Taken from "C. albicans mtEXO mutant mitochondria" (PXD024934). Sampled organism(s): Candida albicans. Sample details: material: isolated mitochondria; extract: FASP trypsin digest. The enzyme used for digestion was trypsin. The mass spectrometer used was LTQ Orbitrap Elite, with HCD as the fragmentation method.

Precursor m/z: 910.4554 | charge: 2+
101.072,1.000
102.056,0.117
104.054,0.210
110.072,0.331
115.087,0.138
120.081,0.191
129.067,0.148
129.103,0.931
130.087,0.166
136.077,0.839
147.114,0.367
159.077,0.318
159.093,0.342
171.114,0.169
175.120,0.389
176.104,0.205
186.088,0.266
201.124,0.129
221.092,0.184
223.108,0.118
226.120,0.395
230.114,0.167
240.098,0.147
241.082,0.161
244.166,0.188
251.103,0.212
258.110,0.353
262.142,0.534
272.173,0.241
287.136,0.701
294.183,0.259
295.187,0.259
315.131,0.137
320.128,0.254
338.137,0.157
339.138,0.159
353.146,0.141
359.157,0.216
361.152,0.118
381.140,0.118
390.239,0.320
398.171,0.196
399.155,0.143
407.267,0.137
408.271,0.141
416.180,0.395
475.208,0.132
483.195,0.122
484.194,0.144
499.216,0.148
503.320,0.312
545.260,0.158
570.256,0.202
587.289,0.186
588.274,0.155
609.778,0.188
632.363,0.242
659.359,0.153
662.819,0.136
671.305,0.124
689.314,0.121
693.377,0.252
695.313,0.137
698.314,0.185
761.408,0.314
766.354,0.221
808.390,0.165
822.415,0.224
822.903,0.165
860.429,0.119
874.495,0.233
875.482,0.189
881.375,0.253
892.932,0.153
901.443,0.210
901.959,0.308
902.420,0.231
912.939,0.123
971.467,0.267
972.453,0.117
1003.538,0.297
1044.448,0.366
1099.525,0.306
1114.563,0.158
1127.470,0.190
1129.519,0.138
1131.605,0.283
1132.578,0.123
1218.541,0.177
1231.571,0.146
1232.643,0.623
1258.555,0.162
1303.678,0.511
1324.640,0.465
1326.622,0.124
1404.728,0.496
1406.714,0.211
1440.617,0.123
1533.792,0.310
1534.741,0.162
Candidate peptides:
  TGQETATQEIEELKDK [99%]
Mods: none; Molecular formula: C75H126N20O32; Theoretical neutral mass: 1818.8847 Da; Share of listed intensity explained: 43%; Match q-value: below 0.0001; Protein: Slk19p (KER1, Q5ADT0); Protein positions: 444-459; Species: Candida albicans; Observed mass: 1818.896 Da
Identified fragments:
* 101.072 = Q immonium
* 102.056 = E immonium
* 129.103 = y1-H2O+
* 130.087 = y1-NH3+
* 147.114 = y1+
* 159.077 = b2+
* 262.142 = y2+
* 287.136 = b3+
* 315.131 = internal GQE
* 359.157 = internal QET
* 390.239 = y3+
* 398.171 = b4-H2O+
* 399.155 = b4-NH3+
* 416.180 = b4+
* 499.216 = b5-H2O+
* 503.320 = y4+
* 570.256 = b6-H2O+
* 588.274 = b6+
* 632.363 = y5+
* 671.305 = b7-H2O+
* 689.314 = b7+
* 761.408 = y6+
* 822.415 = y14-H2O++
* 822.903 = y14-NH3++
* 874.495 = y7+
* 901.443 = parent-H2O++
* 1003.538 = y8+
* 1114.563 = y9-NH3+
* 1131.605 = y9+
* 1232.643 = y10+
* 1303.678 = y11+
* 1404.728 = y12+
* 1533.792 = y13+